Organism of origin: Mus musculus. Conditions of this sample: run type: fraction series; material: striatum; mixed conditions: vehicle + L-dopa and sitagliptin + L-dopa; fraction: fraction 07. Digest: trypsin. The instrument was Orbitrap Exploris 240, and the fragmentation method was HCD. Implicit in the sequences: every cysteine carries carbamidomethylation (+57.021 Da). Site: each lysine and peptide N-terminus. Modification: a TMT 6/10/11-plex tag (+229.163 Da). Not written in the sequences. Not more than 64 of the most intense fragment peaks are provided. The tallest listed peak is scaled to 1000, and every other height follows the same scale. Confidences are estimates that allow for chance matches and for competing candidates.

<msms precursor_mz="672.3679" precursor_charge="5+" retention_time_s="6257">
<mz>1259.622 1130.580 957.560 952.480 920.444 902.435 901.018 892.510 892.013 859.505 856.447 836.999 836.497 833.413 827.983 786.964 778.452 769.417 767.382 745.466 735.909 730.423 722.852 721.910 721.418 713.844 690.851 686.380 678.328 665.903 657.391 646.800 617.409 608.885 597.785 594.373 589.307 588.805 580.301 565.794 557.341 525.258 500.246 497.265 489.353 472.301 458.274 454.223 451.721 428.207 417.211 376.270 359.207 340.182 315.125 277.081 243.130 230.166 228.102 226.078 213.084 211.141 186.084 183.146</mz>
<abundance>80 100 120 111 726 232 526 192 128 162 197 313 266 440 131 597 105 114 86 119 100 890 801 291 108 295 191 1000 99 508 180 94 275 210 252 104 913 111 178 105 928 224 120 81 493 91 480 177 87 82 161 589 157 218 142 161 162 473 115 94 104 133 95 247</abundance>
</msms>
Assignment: EVVEM[Oxidation]SPLENAIEVLENKNQQLK (prob. 99%)
PTMs: oxidation on M5 | Formula: C138[13C]12H252N33[15N]3O47S | Monoisotopic mass: 3356.8470 Da | Precursor error: -13.1 ppm | Share of listed intensity explained: 75% | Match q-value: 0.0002 | Protein match: Dedicator of cytokinesis protein 4 (Dock4, P59764) | Species: Mus musculus | Measured neutral mass: 3356.803 Da | Stretches of unproven order: P7-L8, N10-A11
Labelled peaks: 183.146 int. PL-CO, 186.084 int. NA, 211.141 int. PL, 230.166 cleaved tag, 243.130 int. LE, 277.081 int. EM[Oxidation], 315.125 int. ENA, 340.182 int. PLE, 359.207 b1+, 376.270 y1+, 428.207 int. LENA, 454.223 int. PLEN, 458.274 b2+, 472.301 int. NK, 489.353 y2+, 525.258 int. PLENA, 557.341 b3+, 608.885 y6++, 617.409 y3+, 657.391 y7-NH3++, 665.903 y7++, 686.380 b4+, 721.418 y8-H2O++, 721.910 y8-NH3++, 730.423 y8++, 745.466 y4+, 769.417 b5-CH4SO+, 778.452 y9-NH3++, 786.964 y9++, 827.983 y10-NH3++, 833.413 b5+, 836.497 y10++, 836.999 y10++ iso1, 856.447 b6-CH4SO+, 859.505 y5+, 892.013 y11-H2O++, 892.510 y11-NH3++, 901.018 y11++, 902.435 b6-H2O+, 920.444 b6+, 957.560 y12++, 1130.580 b8+, 1259.622 b9+